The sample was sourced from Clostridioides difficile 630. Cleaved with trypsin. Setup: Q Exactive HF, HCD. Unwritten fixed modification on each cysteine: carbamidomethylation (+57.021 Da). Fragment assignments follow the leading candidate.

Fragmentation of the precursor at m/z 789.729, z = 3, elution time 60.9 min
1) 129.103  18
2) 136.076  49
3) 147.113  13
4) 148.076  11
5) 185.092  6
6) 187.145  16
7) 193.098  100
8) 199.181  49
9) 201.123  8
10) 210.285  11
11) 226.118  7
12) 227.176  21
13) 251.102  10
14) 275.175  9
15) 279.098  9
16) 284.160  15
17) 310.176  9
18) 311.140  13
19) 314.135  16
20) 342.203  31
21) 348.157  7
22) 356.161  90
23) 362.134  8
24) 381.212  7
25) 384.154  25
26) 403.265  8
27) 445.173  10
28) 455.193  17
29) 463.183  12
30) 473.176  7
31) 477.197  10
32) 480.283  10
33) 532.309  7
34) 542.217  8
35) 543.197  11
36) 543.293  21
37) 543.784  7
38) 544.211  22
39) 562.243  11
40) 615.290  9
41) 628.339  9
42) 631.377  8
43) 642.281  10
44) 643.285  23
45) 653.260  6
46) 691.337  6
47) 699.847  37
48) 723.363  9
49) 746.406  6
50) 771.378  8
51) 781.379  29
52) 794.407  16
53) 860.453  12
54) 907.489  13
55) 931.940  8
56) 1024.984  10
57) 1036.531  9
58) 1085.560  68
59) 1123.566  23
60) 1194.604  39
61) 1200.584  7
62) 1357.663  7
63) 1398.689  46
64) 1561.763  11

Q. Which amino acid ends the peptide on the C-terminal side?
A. Lysine, written K.

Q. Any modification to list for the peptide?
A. No modifications to list.

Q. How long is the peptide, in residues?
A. A total of 21 residues.

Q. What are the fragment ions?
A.
- 129.10: y1-H2O+
- 136.08: imm Y
- 147.11: y1+
- 199.18: a2+
- 227.18: b2+
- 314.14: PTD internal
- 342.20: b3+
- 403.27: y4+
- 477.20: YPTD internal
- 532.31: y5+
- 631.38: y6+
- 691.34: y13-NH3++
- 699.85: y13++
- 746.41: y7+
- 781.38: y14++
- 860.45: y8+
- 1085.56: y10+
- 1200.58: y11+
- 1398.69: y13+
- 1561.76: y14+

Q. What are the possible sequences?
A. LLDYTTVYPTDPQNDVEGAKK
Conf.: 99%
Could also be: nothing close

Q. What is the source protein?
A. S1 RNA-binding domain-containing protein (CD630_01450, Q18CN4), residues 336 to 356.

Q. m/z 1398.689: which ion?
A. At m/z 1398.689 the ion is y13+, which denotes the last 13 residues (PTDPQNDVEGAKK), charge 1+.

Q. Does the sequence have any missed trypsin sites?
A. Yes; the enzyme missed 1, after K20.

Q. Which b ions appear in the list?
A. b2 and b3.